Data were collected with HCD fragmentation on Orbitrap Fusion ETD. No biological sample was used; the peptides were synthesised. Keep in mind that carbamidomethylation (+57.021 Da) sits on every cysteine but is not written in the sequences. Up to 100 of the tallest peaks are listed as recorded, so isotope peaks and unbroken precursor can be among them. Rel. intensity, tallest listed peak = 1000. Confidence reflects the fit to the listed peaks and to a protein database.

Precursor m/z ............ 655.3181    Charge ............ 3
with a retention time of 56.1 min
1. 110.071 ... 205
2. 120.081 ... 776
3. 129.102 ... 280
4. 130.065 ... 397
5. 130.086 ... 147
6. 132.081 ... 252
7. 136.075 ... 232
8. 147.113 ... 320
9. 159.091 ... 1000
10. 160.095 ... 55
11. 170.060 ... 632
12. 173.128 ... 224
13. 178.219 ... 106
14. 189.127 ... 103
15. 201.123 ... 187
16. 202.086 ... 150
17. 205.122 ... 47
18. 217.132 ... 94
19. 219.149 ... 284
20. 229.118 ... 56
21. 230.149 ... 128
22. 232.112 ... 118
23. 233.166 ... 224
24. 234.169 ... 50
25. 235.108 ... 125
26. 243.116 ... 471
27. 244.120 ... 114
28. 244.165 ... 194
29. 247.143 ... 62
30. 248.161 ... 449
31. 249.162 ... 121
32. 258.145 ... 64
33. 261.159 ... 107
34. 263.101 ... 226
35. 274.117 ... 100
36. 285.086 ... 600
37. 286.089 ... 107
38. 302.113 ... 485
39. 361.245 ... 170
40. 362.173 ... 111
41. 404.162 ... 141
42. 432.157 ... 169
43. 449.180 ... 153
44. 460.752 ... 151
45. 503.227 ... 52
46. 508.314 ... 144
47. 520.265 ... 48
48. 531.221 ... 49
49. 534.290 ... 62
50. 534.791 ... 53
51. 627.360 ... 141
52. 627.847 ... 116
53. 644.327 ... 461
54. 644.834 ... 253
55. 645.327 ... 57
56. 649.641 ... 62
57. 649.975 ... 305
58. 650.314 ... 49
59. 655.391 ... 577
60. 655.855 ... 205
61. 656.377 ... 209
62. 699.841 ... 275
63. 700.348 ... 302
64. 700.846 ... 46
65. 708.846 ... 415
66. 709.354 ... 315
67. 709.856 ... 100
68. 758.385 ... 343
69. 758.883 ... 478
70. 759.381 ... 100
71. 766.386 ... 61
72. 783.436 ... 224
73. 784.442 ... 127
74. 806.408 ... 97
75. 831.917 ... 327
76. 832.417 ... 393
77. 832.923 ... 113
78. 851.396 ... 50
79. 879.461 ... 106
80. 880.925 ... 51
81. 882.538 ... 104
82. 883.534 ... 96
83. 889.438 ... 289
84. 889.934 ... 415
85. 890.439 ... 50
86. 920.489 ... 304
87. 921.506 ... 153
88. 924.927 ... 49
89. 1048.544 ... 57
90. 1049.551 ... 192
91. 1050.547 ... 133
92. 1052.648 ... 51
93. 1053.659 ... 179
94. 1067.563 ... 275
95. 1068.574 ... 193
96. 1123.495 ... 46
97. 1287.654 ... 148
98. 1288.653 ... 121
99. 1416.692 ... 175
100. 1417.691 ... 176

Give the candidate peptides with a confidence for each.
WDFVEGYFHQFFLTK
Match probability: 99%
Also possible: none

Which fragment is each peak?
* 147.11 = y1
* 248.16 = y2
* 361.25 = y3
* 508.31 = y4
* 783.44 = y6
* 920.49 = y7
* 460.75 = y7++
* 1067.56 = y8
* 534.29 = y8++
* 1287.65 = y10
* 644.33 = y10++
* 1416.69 = y11
* 708.85 = y11++
* 758.39 = y12++
* 831.92 = y13++
* 889.44 = y14++
* 302.11 = b2
* 449.18 = b3
* 129.10 = y1-H2O
* 130.09 = y1-NH3
* 230.15 = y2-H2O
* 1049.55 = y8-H2O
* 699.84 = y11-H2O++
* 700.35 = y11-NH3++
* 880.93 = y14-NH3++
* 274.12 = a2
* 649.64 = p-NH3+++
* 201.12 = internal VE-CO
* 219.15 = internal FV-CO
* 229.12 = internal VE
* 233.17 = internal FL-CO
* 235.11 = internal DF-CO
* 247.14 = internal FV
* 261.16 = internal FL
* 263.10 = internal DF
* 362.17 = internal DFV
* 110.07 = Imm-H
* 120.08 = Imm-F
* 136.08 = Imm-Y
* 159.09 = Imm-W
* 160.10 = Imm-W M+1
* 234.17 = internal FL-CO M+1
* 249.16 = y2 M+1
* 534.79 = y8++ M+1
* 644.83 = y10++ M+1
* 645.33 = y10++ M+2
* 700.85 = y11-NH3++ M+1
* 709.35 = y11++ M+1
* 709.86 = y11++ M+2
* 758.88 = y12++ M+1
* 759.38 = y12++ M+2
* 784.44 = y6 M+1
* 832.42 = y13++ M+1
* 832.92 = y13++ M+2
* 889.93 = y14++ M+1
* 890.44 = y14++ M+2
* 921.51 = y7 M+1
* 1050.55 = y8-H2O M+1
* 1068.57 = y8 M+1
* 1288.65 = y10 M+1
* 1417.69 = y11 M+1

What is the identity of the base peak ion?
For m/z 159.091, the assignment is Imm-W: the immonium ion of tryptophan.